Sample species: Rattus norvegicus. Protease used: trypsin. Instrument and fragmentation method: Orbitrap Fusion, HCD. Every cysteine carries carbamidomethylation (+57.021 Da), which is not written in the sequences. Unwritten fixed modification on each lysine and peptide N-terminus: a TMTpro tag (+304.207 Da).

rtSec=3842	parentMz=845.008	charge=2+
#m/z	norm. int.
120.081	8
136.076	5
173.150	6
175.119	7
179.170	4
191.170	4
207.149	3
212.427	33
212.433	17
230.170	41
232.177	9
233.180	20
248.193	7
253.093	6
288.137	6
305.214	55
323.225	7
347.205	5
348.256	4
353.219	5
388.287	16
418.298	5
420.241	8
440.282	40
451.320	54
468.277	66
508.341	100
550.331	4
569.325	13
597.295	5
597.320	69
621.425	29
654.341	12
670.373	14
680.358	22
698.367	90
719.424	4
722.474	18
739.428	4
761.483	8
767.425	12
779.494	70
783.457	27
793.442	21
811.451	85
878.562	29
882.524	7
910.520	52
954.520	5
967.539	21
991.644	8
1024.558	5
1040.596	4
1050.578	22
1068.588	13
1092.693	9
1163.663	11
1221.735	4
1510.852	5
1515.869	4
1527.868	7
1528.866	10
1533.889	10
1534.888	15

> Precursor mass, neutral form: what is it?
The calculation (m/z − 1.00728) × 2 returns 1688.001 Da.

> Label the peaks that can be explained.
* 508.341 = y2
* 698.367 = b3
* 811.451 = b4
* 779.494 = y5
* 597.320 = b2
* 468.277 = b1
* 305.214 = whole tag
* 451.320 = y1
* 910.520 = b5
* 440.282 = a1
* 878.562 = y6
* 621.425 = y3
* 783.457 = a4
* 680.358 = b3-H2O
* 1050.578 = b7-H2O
* 793.442 = b4-H2O
* 967.539 = b6
* 722.474 = y4
* 670.373 = a3
* 1068.588 = b7
* 569.325 = a2
* 1163.663 = b8-H2O
* 1092.693 = y8
* 761.483 = y5-H2O
* 991.644 = y7
* 882.524 = a5
* 136.076 = immonium Y
* 1040.596 = a7
* 1221.735 = y9

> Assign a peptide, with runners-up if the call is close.
YETLVGTIGK (prob. 99%)

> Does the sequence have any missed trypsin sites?
There are none.

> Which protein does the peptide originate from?
M phase phosphoprotein 6 (Mphosph6, M0RDX0), residues 123 to 132.

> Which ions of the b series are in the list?
b1, b2, b3, b4, b5, b6 and b7.

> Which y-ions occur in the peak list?
y1, y2, y3, y4, y5, y6, y7, y8 and y9.